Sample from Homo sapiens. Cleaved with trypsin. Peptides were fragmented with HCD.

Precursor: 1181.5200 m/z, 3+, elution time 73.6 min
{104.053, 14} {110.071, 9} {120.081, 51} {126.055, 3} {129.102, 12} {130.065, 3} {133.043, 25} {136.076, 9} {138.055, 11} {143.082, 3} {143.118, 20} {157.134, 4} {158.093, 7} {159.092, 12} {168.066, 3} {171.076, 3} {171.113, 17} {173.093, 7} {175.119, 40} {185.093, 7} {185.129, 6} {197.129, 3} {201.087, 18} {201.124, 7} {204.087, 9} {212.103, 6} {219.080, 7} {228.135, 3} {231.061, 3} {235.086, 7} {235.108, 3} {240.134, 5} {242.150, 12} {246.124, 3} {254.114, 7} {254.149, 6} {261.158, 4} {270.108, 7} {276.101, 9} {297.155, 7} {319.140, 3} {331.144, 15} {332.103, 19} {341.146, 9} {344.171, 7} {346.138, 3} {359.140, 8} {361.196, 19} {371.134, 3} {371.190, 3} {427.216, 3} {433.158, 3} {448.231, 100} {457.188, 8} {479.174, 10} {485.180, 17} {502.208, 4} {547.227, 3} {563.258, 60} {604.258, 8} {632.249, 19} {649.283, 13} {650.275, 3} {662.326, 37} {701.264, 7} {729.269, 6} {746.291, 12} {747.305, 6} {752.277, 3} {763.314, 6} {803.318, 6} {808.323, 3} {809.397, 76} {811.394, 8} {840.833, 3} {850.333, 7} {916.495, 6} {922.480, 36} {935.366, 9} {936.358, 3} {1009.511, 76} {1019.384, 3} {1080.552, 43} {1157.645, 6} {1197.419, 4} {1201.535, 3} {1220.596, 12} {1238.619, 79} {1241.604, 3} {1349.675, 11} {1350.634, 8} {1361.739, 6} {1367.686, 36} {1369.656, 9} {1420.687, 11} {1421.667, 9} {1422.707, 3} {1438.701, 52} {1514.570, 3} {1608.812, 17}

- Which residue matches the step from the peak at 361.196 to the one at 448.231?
  The spacing comes out at 87.035. That corresponds to serine (S), residue mass 87.032.

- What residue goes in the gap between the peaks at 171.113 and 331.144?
  The interval measures 160.031 and matches cysteine (C) with carbamidomethylation, residue mass 160.031.

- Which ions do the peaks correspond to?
  104.053 Imm-M, 120.081 Imm-F, 133.043 Imm-C(cam), 143.118 a2+, 157.134 internal IA-CO, 158.093 y1-NH3+, 159.092 Imm-W, 171.113 b2+, 173.093 internal TA, 175.119 y1+, 185.129 internal IA, 201.087 internal AE, 201.124 internal SL, 219.080 internal SM, 231.061 internal DD, 242.150 internal GIA, 276.101 internal SMG, 319.140 internal GNF, 331.144 b3+, 332.103 internal C(+57.02)GN, 344.171 y2-NH3+, 361.196 y2+, 433.158 internal DTTD, 448.231 y3+, 479.174 internal C(+57.02)GNF, 485.180 b5-NH3+, 502.208 b5+, 563.258 y4+, 632.249 b6-NH3+, 649.283 b6+, 662.326 y5+, 746.291 b7-NH3+, 763.314 b7+, 803.318 b8-NH3+, 809.397 y6+, 922.480 y7+, 935.366 b9+, 1009.511 y8+, 1019.384 b10-NH3+, 1080.552 y9+, 1220.596 y11-H2O+, 1238.619 y11+, 1350.634 y12-NH3+, 1420.687 y13-H2O+, 1421.667 y13-NH3+, 1438.701 y13+, 1608.812 y15+

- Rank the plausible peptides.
  #1 GLC(+57.02)GNFNGDTTDDFTTSMGIAEGTASLFVDSWR (0.99)

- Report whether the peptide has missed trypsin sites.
  No missed cleavages.

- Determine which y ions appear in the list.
  y1, y2, y3, y4, y5, y6, y7, y8, y9, y11, y13 and y15.